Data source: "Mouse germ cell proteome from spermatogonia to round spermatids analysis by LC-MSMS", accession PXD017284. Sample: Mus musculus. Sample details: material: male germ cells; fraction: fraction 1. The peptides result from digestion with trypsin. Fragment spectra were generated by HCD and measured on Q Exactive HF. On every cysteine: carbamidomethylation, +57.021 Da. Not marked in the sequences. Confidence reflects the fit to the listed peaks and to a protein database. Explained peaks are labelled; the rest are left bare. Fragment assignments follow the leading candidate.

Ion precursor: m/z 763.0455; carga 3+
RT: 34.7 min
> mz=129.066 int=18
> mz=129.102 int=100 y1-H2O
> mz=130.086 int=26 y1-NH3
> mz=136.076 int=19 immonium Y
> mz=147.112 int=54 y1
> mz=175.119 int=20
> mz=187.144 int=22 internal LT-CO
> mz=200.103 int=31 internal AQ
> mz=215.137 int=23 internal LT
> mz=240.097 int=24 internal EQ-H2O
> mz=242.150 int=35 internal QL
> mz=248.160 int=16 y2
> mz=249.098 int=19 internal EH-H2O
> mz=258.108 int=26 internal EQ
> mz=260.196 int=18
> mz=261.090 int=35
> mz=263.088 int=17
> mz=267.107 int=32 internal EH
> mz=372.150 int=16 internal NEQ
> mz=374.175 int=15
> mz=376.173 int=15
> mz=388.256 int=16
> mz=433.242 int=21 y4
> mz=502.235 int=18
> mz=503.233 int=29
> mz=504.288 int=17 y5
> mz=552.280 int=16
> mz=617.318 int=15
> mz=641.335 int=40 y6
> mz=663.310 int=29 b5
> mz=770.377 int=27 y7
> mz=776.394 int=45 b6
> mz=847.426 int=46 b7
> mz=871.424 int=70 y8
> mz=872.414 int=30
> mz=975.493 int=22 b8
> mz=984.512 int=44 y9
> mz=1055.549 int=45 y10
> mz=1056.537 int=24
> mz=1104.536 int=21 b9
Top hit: KYNEQLAQEQALTEHANATK
Confidence: almost certain, 99%
Elemental formula: C97H155N29O35
Calculated monoisotopic mass: 2286.1240 Da
Explained intensity: 75%
Measured neutral mass: 2286.115 Da